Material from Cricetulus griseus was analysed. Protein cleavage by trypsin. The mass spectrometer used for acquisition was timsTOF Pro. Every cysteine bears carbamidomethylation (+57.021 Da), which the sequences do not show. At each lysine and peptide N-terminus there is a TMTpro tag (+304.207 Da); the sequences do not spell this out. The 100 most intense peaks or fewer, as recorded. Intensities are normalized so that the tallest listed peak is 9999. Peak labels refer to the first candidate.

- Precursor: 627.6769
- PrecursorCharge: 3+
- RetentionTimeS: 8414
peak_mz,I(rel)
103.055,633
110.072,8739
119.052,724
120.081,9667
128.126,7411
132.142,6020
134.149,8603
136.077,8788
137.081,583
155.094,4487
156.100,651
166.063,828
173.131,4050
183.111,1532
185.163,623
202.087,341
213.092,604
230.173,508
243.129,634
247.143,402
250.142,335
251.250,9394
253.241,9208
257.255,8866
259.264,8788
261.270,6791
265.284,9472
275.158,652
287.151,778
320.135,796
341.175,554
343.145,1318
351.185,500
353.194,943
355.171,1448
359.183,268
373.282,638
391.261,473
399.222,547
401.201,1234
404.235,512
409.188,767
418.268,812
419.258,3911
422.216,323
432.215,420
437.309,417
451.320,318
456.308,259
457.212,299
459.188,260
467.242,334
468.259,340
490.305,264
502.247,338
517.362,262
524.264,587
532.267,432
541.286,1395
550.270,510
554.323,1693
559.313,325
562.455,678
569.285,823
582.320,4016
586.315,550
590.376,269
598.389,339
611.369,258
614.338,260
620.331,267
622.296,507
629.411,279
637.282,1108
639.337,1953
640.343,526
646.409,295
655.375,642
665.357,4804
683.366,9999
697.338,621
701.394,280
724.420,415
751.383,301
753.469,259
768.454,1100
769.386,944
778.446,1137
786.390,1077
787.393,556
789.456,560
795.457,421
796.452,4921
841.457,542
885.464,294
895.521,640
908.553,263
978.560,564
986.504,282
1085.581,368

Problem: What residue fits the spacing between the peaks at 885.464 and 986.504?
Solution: Difference 101.040, in line with threonine (T) (residue mass 101.048).

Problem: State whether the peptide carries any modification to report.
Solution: None to report.

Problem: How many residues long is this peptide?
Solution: 14 residues long.

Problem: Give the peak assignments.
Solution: 683.37 is b3, 120.08 is F immonium, 136.08 is Y immonium, 110.07 is H immonium, 134.15 is reporter, 128.13 is reporter, 132.14 is reporter, 796.45 is b4, 665.36 is b3-H2O, 582.32 is b2, 419.26 is b1, 554.32 is a2, 355.17 is y3, 778.45 is b4-H2O, 768.45 is a4, 786.39 is y7, 655.38 is a3, 895.52 is b5, 137.08 is Y immonium isotope, 978.56 is b6-H2O, 787.39 is y7 isotope, 622.30 is y6-NH3, 391.26 is a1, 1085.58 is y10, 468.26 is y4, 422.22 is internal GNLH, 885.46 is y8, 986.50 is y9

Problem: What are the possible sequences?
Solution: NYTLVTVFGNLHQA
Match confidence: secure, 99%

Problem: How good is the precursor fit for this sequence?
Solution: m/z (calc) = 627.6778; error = -1.5 ppm.

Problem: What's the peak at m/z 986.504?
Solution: What appears at m/z 986.504 is y9, namely the last 9 residues (TVFGNLHQA), charge 1+.